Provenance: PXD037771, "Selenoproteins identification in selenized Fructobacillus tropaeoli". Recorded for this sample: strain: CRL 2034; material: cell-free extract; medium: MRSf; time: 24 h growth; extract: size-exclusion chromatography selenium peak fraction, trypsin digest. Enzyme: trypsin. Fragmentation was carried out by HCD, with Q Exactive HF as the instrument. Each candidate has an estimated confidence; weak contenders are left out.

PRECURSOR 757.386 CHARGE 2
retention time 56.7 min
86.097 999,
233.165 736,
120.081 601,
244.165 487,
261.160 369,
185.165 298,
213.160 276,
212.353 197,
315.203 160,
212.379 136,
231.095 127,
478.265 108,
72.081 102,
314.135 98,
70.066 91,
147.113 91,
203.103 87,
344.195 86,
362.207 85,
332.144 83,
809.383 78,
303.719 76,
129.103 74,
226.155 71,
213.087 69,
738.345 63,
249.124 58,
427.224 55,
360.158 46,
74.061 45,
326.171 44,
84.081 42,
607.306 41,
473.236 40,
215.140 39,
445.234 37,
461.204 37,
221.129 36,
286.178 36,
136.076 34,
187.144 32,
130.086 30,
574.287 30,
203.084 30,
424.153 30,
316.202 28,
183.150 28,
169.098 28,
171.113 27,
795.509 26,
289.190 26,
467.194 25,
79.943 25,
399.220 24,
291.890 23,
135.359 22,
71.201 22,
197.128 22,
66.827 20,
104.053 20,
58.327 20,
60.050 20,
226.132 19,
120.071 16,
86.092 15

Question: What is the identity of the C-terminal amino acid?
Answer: Lysine (K).

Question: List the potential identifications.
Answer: LFTETIAMEYAPK
Match confidence: 0.99
Could also be: n/a

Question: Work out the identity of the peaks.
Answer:
- 70.07: immonium P
- 74.06: immonium T
- 84.08: immonium K-NH3
- 86.10: immonium L/I
- 104.05: immonium M
- 120.08: immonium F
- 129.10: y1-H2O+
- 130.09: y1-NH3+
- 136.08: immonium Y
- 147.11: y1+
- 169.10: internal-AP
- 187.14: internal-TI-CO
- 197.13: internal-TI-H2O
- 203.08: internal-AM
- 215.14: internal-TI
- 221.13: internal-FT-CO
- 226.16: y2-H2O+
- 233.17: a2+
- 244.17: y2+
- 249.12: internal-FT
- 261.16: b2+
- 286.18: internal-TIA
- 314.14: internal-TET-H2O
- 315.20: y3+
- 332.14: internal-TET
- 344.20: b3-H2O+
- 362.21: b3+
- 424.15: internal-MEY
- 461.20: internal-EYAP
- 473.24: b4-H2O+
- 478.27: y4+
- 574.29: b5-H2O+
- 607.31: y5+
- 738.35: y6+
- 809.38: y7+

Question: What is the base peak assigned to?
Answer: The m/z 86.097 peak is immonium L/I, meaning the immonium ion of leucine or isoleucine.

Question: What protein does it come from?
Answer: Short-chain alcohol dehydrogenase family (FabG) (R53137_KAKDMLNK_00647, A0ABN9YQ01), residues 167 to 179 (not unique: other genes encoding it, 1).

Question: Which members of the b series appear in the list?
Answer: b2 and b3.